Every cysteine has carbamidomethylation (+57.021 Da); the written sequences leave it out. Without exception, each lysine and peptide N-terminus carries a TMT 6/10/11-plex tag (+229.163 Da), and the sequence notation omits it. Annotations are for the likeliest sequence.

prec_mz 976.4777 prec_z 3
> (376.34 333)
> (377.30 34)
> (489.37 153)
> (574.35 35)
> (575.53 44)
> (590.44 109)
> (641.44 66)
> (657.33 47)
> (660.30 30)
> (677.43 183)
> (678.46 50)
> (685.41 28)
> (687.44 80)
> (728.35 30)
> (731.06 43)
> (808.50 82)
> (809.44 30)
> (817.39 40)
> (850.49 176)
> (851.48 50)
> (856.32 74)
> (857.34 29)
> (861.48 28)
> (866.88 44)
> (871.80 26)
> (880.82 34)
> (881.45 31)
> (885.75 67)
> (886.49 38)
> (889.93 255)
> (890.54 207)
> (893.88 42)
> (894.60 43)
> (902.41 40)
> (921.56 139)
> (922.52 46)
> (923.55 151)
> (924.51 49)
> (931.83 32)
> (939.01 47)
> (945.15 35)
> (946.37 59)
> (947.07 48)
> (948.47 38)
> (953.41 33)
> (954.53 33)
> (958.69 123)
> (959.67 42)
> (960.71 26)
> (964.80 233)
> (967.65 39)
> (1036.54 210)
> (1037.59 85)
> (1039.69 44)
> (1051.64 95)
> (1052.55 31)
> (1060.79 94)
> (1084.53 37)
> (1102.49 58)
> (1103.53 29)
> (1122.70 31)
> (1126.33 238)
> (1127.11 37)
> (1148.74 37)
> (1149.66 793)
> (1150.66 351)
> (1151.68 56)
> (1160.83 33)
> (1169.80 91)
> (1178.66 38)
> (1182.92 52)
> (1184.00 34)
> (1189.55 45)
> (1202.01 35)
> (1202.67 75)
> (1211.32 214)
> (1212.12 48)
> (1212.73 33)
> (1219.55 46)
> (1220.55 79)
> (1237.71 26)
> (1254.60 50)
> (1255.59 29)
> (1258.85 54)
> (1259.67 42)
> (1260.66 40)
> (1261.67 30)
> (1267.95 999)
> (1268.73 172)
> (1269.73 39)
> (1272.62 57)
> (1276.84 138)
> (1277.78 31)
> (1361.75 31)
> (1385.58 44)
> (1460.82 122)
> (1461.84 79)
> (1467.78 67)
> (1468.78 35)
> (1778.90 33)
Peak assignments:
376.34	y1 +K
489.37	y2 +L
590.44	y3 +T
677.43	y4 +S
808.50	y5 +M
923.55	y6 +D
1051.64	y7 +Q
1122.70	y8 +A
1237.71	y9 +D
1467.78	y11 +DD
1778.90	y14 +PDV
889.93	y14++
1039.69	y17++ +ADL
574.35	b4
687.44	b5 +L
850.49	b6 +Y
921.56	b7 +A
1036.54	b8 +D
1149.66	b9 +L
1361.75	b11 +PD
1460.82	b12 +V
731.06	b12++
939.01	b16++
1060.79	b18++ +QD
1126.33	b19++ +M
1169.80	b20++ +S
1276.84	b22++ +TL
1211.32	b21-H2O++
1267.95	b22-H2O++
377.30	y1 isotope
678.46	y4 isotope
809.44	y5 isotope
851.48	b6 isotope
922.52	b7 isotope
924.51	y6 isotope
1037.59	b8 isotope
1052.55	y7 isotope
1150.66	b9 isotope
1461.84	b12 isotope
1468.78	y11 isotope
Top hit: GTADLYADLPDVDDDAQDMSTLK (99%)
Mods: only the fixed ones | Intensity explained: 65% | Backbone bonds with an ion: 17 of 22 | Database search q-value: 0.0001

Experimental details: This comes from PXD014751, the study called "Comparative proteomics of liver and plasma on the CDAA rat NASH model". The sample was obtained from Rattus norvegicus. Recorded for this sample: strain: Han Wistar (RjHan:WI); time: 12 weeks on diet; diet: CDAA and CSAA animals mixed in one TMT plex. The protease used was trypsin. Precursors were fragmented using CID; instrument: Orbitrap Fusion Lumos. Fragments were measured at unit resolution, so match them within 0.5 m/z.